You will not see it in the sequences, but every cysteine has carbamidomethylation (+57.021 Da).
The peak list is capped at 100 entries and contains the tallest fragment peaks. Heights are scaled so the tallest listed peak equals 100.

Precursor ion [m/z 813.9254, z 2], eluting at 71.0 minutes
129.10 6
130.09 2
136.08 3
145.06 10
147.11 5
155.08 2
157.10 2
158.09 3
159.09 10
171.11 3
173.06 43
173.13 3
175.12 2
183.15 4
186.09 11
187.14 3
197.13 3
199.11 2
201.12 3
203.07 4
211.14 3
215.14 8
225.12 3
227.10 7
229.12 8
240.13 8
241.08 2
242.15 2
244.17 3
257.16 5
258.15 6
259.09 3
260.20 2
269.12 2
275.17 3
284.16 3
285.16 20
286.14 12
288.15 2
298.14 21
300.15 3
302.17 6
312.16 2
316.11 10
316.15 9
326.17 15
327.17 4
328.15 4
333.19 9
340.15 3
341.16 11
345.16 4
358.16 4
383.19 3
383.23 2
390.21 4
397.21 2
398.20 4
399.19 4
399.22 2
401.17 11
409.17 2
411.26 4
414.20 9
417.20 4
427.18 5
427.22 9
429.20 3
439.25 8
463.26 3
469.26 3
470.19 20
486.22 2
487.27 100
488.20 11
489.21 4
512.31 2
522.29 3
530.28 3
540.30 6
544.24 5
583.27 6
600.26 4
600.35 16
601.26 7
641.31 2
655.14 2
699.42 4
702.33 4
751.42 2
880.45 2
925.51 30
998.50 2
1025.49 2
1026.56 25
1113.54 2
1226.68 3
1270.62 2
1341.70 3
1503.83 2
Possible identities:
#1 [Carbamyl]-ELDSITPEVLPGWK, high
Chemical formula: C74H115N17O24
Monoisotopic mass: 1625.8301 Da
Precursor mass error: +3.8 ppm
Intensity explained: 71%
Bonds covered: 12 of 13
Protein: MICOS complex subunit MIC60 (IMMT, Q16891)
Location: 372-385
Measured neutral mass: 1625.836 Da
Peak identities: y1 147.11; y2 333.19; y3 390.21; y4 487.27; y5 600.35; y6 699.42; y8 925.51; y8²⁺ 463.26; y9 1026.56; y11 1226.68; y12 1341.70; b1 173.06; b2 286.14; b3 401.17; b4 488.20; b6 702.33; y1-H2O 129.10; y1-NH3 130.09; y4-H2O 469.26; b4-H2O 470.19; b5-H2O 583.27; a1 145.06; a2 258.15; internal PG 155.08; internal TP-CO 171.11; internal SI-CO 173.13; internal LP-CO 183.15; internal IT-CO 187.14; internal IT-H2O 197.13; internal TP 199.11; internal SI 201.12; internal DS 203.07; internal LP 211.14; internal IT 215.14; internal PE 227.10; internal LD 229.12; internal SIT-H2O 284.16; internal LDS-H2O 298.14; internal SIT 302.17; internal LDS 316.15; internal PEV 326.17; internal TPE 328.15; internal PGW 341.16; internal SITP 399.22; internal DSIT 417.20; internal TPEV 427.22; internal PEVL 439.25; W immonium 159.09

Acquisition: This sample is of Homo sapiens origin. Experimental condition: clinical group: histologically normal; time: adult; material: CD4+ T cells; extract: basic reversed-phase peptide fractionation; method: basic reversed-phase fractionation, LTQ Orbitrap Elite; fraction: 24. The digesting enzyme was trypsin. Method used for fragmentation: HCD.